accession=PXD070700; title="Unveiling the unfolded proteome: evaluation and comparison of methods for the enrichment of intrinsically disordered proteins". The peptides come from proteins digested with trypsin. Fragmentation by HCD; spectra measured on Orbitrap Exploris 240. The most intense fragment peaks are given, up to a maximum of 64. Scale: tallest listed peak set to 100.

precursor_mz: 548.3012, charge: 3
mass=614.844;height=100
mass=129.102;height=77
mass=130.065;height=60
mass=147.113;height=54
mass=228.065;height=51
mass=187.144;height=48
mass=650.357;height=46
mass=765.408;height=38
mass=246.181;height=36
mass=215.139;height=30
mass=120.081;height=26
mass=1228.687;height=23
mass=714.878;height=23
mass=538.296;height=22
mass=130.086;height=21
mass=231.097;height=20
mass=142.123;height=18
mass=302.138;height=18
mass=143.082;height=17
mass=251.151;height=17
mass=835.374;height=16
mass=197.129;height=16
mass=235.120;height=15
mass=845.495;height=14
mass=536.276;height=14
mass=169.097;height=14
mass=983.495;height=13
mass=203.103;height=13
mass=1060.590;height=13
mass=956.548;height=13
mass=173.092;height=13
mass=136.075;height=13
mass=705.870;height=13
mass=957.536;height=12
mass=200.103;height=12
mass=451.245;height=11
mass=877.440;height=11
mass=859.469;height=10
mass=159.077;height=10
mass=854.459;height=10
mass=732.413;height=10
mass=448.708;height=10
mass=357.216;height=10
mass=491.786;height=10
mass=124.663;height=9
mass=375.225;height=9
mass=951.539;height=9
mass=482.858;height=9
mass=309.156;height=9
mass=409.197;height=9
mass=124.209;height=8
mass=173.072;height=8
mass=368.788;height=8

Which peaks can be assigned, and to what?
y1-H2O (129.102) | y1-NH3 (130.086) | y1 (147.113) | int(AS) (159.077) | int(AP) (169.097) | a2 (187.144) | b2-H2O (197.129) | int(TE-CO) (203.103) | b2 (215.139) | int(TE) (231.097) | y2 (246.181) | y3-H2O (357.216) | y3 (375.225) | y11++ (614.844) | y12++ (650.357) | y13++ (714.878) | y14++ (765.408) | y9 (1060.590) | y11 (1228.687)

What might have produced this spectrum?
- ITEAPASEKEIVEVK, probability 99%

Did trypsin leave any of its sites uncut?
1: after K9.

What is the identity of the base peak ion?
You are looking at y11++ at m/z 614.844, which corresponds to the last 11 residues (PASEKEIVEVK), charge 2+.

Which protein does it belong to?
High mobility group nucleosome-binding domain-containing protein 5 (HMGN5, P82970), residues 87 to 101.

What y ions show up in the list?
y1, y2, y3, y9, y11, y12, y13 and y14.